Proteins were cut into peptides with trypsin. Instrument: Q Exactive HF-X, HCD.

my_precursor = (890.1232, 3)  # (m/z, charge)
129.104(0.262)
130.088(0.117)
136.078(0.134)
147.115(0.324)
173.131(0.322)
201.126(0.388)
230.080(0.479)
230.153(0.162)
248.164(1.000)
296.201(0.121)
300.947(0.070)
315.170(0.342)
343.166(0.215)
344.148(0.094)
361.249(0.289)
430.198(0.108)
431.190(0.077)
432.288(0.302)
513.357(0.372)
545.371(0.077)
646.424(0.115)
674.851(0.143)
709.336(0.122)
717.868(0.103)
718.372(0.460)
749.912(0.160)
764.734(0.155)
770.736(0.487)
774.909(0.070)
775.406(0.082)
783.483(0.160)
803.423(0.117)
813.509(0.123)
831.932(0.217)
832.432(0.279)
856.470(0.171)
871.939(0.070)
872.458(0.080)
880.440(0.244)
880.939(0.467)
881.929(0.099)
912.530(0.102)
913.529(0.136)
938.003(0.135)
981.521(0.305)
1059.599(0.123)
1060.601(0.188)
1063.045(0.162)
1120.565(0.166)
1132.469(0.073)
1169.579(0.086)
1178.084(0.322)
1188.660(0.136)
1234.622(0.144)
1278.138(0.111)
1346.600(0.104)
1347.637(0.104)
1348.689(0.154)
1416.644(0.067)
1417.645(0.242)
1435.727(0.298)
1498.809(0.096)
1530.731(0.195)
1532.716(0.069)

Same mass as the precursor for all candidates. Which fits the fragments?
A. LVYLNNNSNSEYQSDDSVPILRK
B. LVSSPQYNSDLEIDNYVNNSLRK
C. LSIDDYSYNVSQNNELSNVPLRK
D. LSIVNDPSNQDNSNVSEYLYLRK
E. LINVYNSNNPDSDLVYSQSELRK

C. b and y ions matched in the spectrum: 3 for A, 3 for B, 14 for C, 5 for D and 2 for E.

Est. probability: 99%
Fragment matches: y1 +K (147.115), y4 +PLR (513.357), y7 +SNV (813.509), y13 (1498.809), y13^2 (749.912), y15^2 +NV (856.470), y16^2 +Y (938.003), y17^2 +S (981.521), y18^2 +Y (1063.045), y19^2 +D (1120.565), y20^2 +D (1178.084), y21^2 +I (1234.622), y22^2 +S (1278.138), b2 +LS (201.126), y1-H2O (129.104), y1-NH3 (130.088), b3-H2O (296.201), a2 (173.131), internal VSQ (315.170), internal IDD (344.148), imm(Y) (136.078)
Likely co-fragmented peptide: DGGLSC[Carbamidomethyl]QFEHTLAITK, charge 2, m/z 888.95; its peaks: b3 (230.080), y2 (248.164), b4 (343.166), y3 (361.249), b5 (430.198), y4 (432.288), y5 (545.371), y6 (646.424), y7 (783.483), y8 (912.530), y9 (1059.599), b13 (1416.644)